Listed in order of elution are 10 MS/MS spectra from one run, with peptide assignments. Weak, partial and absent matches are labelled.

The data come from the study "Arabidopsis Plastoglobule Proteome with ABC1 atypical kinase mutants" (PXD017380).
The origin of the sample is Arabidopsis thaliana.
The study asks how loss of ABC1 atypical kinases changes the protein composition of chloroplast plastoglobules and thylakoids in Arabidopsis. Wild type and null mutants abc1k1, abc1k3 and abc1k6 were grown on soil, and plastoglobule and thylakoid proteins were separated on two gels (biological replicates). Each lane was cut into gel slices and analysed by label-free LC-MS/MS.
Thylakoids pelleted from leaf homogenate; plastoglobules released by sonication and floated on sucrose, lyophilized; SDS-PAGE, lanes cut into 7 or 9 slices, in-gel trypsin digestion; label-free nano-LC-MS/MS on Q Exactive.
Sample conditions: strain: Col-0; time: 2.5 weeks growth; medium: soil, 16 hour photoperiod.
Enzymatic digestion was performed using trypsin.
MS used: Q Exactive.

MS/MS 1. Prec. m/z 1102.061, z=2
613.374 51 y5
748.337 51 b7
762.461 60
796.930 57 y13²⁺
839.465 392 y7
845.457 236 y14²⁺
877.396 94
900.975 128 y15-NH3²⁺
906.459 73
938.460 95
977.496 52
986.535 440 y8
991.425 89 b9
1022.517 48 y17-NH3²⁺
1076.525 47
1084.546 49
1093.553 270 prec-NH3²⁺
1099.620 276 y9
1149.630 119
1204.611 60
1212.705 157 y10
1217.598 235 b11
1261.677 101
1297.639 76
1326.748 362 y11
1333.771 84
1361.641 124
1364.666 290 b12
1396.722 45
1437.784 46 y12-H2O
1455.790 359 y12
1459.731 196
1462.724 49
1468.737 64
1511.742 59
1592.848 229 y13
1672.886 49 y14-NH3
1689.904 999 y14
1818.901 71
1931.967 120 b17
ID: AAQDQPHENLIFPEEVLPR
Confidence: 0.99
Peptide ends: one end was not made by the enzyme
Stretches of unproven order: A1-Q5, P13-E14, E15-L17, P18-R19

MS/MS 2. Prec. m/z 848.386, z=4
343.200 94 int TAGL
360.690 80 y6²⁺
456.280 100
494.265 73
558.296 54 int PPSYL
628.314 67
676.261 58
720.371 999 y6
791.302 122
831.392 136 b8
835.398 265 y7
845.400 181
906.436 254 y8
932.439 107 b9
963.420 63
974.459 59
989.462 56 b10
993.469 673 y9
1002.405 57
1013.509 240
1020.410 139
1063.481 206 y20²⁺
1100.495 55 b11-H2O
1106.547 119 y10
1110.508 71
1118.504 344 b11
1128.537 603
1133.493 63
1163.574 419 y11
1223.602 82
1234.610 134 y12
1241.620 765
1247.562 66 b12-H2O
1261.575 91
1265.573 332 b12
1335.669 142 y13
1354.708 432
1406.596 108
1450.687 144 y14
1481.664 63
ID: SGEPPSYLTGEFPGDYGWDTAGLSADPETFAR
Confidence: 0.90
Peptide ends: one end was not made by the enzyme
Stretches of unproven order: S1-L8, P13-W18, P27-R32

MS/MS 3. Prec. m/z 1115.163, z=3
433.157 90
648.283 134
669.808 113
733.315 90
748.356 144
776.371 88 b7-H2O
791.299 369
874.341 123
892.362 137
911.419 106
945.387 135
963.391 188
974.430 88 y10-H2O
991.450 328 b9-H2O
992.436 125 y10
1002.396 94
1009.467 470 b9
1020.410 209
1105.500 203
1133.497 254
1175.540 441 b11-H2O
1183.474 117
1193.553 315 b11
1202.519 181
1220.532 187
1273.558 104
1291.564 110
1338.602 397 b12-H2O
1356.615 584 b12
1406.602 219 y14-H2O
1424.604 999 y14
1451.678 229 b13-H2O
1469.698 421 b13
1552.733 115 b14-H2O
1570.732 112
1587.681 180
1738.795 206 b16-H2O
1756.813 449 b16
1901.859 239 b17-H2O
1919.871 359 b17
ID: YLGPFSENTPSYLTGEYPGDYGWDTAGLSAD
Confidence: 0.90
Peptide ends: one end was not made by the enzyme
Stretches of unproven order: Y1-T9, P10-S11, T14-E16, P18-Y21, G22-D31

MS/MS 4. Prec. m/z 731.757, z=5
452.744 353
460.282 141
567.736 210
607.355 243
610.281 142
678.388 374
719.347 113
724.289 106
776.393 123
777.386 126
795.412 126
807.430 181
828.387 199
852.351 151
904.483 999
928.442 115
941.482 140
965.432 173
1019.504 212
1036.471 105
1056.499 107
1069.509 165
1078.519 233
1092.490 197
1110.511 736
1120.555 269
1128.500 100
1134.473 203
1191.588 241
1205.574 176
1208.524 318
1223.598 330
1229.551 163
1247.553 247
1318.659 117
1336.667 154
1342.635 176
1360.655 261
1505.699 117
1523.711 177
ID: no peptide assigned

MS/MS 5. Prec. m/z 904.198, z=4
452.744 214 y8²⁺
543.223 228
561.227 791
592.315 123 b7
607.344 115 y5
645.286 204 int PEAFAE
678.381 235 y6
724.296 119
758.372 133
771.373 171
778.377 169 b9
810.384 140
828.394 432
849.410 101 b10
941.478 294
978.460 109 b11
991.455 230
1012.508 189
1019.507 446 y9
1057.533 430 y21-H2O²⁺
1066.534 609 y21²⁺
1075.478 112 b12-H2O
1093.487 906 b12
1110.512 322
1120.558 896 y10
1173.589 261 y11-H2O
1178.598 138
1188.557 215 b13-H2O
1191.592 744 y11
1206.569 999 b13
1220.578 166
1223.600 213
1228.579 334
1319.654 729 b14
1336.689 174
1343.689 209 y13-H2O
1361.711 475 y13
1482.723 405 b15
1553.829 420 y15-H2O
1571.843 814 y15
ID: VAGD(-18.01)GPLGEAEDLLYPGGSFDPLGLATDPEAFAELK
Confidence: 0.30

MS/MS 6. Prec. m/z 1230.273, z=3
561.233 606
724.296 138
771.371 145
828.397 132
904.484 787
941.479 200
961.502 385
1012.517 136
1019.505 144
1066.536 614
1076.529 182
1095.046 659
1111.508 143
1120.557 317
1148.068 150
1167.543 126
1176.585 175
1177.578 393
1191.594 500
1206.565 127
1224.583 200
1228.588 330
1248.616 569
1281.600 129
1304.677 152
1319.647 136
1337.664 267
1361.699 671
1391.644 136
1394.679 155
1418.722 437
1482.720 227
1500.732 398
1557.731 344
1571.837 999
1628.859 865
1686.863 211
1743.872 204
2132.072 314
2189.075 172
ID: unknown

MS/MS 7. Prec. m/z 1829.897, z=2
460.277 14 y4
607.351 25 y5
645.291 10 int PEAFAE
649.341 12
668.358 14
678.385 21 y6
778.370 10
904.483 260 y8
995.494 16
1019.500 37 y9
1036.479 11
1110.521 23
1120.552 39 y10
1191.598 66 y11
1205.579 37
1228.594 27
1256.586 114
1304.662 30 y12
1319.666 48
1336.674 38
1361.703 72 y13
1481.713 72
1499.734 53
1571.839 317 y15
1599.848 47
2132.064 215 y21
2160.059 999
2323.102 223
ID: VPGN(+0.98)GPLGEAEDLLYPGGSFDPLGLATDPEAFAELK as its M+1 isotope
Confidence: 0.85
Stretches of unproven order: V1-Y15, P16-D21, P22-L23, P29-E30, A33-K36

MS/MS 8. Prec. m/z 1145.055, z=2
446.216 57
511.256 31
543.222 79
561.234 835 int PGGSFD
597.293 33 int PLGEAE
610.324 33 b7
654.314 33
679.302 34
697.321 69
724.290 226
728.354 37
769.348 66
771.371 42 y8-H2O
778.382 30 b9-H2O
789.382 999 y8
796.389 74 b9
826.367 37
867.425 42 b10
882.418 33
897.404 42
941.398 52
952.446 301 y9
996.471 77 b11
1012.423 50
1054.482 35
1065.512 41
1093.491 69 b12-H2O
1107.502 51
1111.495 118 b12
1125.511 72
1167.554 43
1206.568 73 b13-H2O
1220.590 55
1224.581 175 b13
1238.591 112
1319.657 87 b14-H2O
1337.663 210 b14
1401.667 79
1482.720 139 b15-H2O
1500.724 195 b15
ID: VAGDGPLGEAEDLLYPGGSFDPL
Confidence: 0.90
Peptide ends: one end was not made by the enzyme
Stretches of unproven order: V1-L7, G8-E9, P16-L23

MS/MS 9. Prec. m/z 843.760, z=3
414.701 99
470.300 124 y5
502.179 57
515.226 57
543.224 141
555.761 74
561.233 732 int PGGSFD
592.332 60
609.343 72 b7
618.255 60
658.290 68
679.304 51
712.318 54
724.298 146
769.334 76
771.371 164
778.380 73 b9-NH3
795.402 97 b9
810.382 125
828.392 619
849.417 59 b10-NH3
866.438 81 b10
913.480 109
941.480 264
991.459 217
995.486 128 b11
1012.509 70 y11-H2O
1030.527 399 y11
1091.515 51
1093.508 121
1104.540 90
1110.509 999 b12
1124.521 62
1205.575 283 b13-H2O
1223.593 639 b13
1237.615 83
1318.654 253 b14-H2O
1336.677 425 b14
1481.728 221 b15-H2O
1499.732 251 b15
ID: VAGNGPLGEAEDLLYPGGSFDPLGLA
Confidence: 0.90
Peptide ends: one end was not made by the enzyme
Stretches of unproven order: V1-L7, G8-E9, P16-D21, P22-A26

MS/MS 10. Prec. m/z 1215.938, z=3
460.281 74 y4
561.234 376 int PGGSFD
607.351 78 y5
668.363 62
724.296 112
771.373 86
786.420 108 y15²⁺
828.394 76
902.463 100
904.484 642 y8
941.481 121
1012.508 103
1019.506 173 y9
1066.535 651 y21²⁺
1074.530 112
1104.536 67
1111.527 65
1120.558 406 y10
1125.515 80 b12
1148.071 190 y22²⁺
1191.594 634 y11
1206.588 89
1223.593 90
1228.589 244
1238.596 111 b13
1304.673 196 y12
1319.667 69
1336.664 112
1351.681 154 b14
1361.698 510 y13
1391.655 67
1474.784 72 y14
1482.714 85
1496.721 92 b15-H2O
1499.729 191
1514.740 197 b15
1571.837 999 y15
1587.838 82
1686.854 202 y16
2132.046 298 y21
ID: VAGDGPLGEAE(+14.02)DLLYPGGSFDPLGLATDPEAFAELK
Confidence: 0.10
Other contenders: VAGDGPLGE(+14.02)AEDLLYPGGSFDPLGLATDPEAFAELK - 0.10; VAGD(+14.02)GPLGEAEDLLYPGGSFDPLGLATDPEAFAELK - 0.10; VAGDGPLGEAED(+14.02)LLYPGGSFDPLGLATDPEAFAELK - 0.10
Too few site-determining ions to place the modification firmly.